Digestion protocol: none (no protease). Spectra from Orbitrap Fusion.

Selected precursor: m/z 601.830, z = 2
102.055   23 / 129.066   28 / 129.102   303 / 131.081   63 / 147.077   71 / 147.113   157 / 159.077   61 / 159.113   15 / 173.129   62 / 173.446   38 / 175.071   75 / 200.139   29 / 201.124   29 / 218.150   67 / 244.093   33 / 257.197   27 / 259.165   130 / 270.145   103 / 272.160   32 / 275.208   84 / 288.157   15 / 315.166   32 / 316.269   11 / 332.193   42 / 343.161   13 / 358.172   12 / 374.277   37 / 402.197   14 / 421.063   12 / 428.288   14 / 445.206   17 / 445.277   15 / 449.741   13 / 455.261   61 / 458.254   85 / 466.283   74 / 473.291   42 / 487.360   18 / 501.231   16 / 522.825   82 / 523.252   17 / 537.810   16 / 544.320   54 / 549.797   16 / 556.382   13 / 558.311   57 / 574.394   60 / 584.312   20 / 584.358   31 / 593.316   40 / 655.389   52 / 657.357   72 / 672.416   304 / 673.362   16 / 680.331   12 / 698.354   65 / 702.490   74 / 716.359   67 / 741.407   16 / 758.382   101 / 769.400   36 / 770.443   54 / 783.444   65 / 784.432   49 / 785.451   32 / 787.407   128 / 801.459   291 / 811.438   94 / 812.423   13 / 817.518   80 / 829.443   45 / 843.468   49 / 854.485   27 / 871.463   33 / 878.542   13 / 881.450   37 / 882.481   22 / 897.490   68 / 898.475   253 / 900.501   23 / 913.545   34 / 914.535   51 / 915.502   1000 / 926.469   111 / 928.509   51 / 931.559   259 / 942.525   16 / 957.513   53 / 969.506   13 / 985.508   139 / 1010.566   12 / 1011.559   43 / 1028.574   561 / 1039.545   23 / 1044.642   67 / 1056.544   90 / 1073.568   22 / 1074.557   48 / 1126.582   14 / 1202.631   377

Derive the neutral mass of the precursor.
Evaluating 2 × (m/z − 1.00728) gives 1201.645 Da.

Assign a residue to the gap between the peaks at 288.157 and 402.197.
Measured gap 114.040 versus residue mass 114.043: a match to asparagine (N).

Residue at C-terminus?
The residue is lysine (K).

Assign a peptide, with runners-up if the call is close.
{"SSINEARINAK": "firm, 99%"}

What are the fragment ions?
[(147.113, "y1"), (218.150, "y2"), (332.193, "y3"), (445.277, "y4"), (672.416, "y6"), (801.459, "y7"), (915.502, "y8"), (458.254, "y8++"), (558.311, "y10++"), (175.071, "b2"), (288.157, "b3"), (402.197, "b4"), (758.382, "b7"), (871.463, "b8"), (985.508, "b9"), (1056.544, "b10"), (129.102, "y1-H2O"), (200.139, "y2-H2O"), (201.124, "y2-NH3"), (315.166, "y3-NH3"), (584.358, "y5-NH3"), (655.389, "y6-NH3"), (783.444, "y7-H2O"), (784.432, "y7-NH3"), (897.490, "y8-H2O"), (898.475, "y8-NH3"), (449.741, "y8-NH3++"), (1010.566, "y9-H2O"), (1011.559, "y9-NH3"), (549.797, "y10-NH3++"), (270.145, "b3-H2O"), (147.077, "a2"), (843.468, "a8"), (957.513, "a9"), (593.316, "precursor-NH3++"), (244.093, "NE internal"), (102.055, "imm E")]

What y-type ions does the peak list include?
y1, y2, y3, y4, y6, y7, y8 and y10.

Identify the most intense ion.
Assignment for m/z 915.502: y8, i.e. the last 8 residues (NEARINAK), charge 1+.

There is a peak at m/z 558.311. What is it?
Peak at m/z 558.311, assigned y10++: the last 10 residues (SINEARINAK), charge 2+.